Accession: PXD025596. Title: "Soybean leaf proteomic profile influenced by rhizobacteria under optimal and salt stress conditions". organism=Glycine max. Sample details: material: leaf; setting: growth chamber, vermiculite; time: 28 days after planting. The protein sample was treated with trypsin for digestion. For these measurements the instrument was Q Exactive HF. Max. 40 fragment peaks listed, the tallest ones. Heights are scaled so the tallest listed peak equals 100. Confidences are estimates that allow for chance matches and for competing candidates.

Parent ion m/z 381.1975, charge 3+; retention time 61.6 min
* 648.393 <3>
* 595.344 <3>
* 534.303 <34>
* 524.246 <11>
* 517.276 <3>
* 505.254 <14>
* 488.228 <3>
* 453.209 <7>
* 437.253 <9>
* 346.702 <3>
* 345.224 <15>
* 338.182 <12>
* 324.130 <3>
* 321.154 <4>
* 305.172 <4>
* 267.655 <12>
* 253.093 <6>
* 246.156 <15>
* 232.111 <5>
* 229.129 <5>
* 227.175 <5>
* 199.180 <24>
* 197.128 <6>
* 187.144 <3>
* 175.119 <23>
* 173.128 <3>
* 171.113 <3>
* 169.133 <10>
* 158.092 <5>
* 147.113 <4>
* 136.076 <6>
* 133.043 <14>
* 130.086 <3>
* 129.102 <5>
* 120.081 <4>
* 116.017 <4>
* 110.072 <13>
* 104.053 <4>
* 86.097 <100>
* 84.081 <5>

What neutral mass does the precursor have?
In daltons, 1140.571, from (m/z − 1.00728) × 3.

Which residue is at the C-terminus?
R, that is, arginine.

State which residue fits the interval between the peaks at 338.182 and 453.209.
The separation is 115.027, consistent with aspartate (D) at residue mass 115.027.

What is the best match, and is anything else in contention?
SLHDALC[+57.0215]VAR
How sure: near certain
Other contenders: -

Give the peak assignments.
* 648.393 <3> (unassigned)
* 595.344 <3> (unassigned)
* 534.303 <34> (unassigned)
* 524.246 <11> (b(5))
* 517.276 <3> (unassigned)
* 505.254 <14> (y(4))
* 488.228 <3> (y(4)-NH3)
* 453.209 <7> (b(4))
* 437.253 <9> (unassigned)
* 346.702 <3> (unassigned)
* 345.224 <15> (y(3))
* 338.182 <12> (b(3))
* 324.130 <3> (internal HDA)
* 321.154 <4> (unassigned)
* 305.172 <4> (unassigned)
* 267.655 <12> (unassigned)
* 253.093 <6> (internal HD)
* 246.156 <15> (y(2))
* 232.111 <5> (unassigned)
* 229.129 <5> (y(2)-NH3)
* 227.175 <5> (unassigned)
* 199.180 <24> (unassigned)
* 197.128 <6> (unassigned)
* 187.144 <3> (unassigned)
* 175.119 <23> (y(1))
* 173.128 <3> (a(2))
* 171.113 <3> (internal VA)
* 169.133 <10> (unassigned)
* 158.092 <5> (y(1)-NH3)
* 147.113 <4> (unassigned)
* 136.076 <6> (unassigned)
* 133.043 <14> (imm C(cam))
* 130.086 <3> (unassigned)
* 129.102 <5> (unassigned)
* 120.081 <4> (unassigned)
* 116.017 <4> (unassigned)
* 110.072 <13> (imm H)
* 104.053 <4> (unassigned)
* 86.097 <100> (imm L/I)
* 84.081 <5> (unassigned)

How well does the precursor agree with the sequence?
That is an error of -0.3 ppm, since the calculated m/z is 381.1976.